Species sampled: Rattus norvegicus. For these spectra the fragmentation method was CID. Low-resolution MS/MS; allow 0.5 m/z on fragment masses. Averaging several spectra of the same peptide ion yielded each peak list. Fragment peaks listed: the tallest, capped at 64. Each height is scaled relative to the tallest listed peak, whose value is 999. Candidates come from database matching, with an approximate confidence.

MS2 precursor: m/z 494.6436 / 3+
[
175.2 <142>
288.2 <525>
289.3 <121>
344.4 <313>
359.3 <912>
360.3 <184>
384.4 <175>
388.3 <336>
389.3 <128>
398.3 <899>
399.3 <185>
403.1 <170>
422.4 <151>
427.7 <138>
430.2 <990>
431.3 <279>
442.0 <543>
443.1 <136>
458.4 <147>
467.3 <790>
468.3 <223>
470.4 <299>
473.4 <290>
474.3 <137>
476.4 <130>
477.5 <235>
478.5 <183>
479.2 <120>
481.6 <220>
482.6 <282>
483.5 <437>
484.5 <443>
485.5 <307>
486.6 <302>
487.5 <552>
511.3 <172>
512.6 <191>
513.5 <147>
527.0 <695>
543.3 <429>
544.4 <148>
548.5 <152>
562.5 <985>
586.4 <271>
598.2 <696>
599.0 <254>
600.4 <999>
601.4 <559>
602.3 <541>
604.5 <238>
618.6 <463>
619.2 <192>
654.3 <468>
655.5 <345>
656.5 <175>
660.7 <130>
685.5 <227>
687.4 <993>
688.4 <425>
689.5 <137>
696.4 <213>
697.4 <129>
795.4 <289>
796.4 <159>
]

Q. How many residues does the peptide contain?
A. The peptide is 16 residues long.

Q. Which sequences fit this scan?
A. KVAVIGAGVSGLAAIR
Certainty: firm, 99%

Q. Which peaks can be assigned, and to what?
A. 175.2 -> y1 | 288.2 -> y2 | 344.4 -> y7^2 | 359.3 -> y3 | 360.3 -> y3 M+1 | 398.3 -> b4 or b9^2 | 422.4 -> y9^2 | 430.2 -> y4 | 431.3 -> y4 M+1 | 442.0 -> b10^2 | 470.4 -> b11^2 | 511.3 -> b5 | 527.0 -> b12^2 | 543.3 -> y5 or y12^2 | 562.5 -> b13^2 | 598.2 -> b14^2 | 600.4 -> y6 | 654.3 -> b15^2 | 687.4 -> y7 | 688.4 -> y7 M+1 | 696.4 -> b8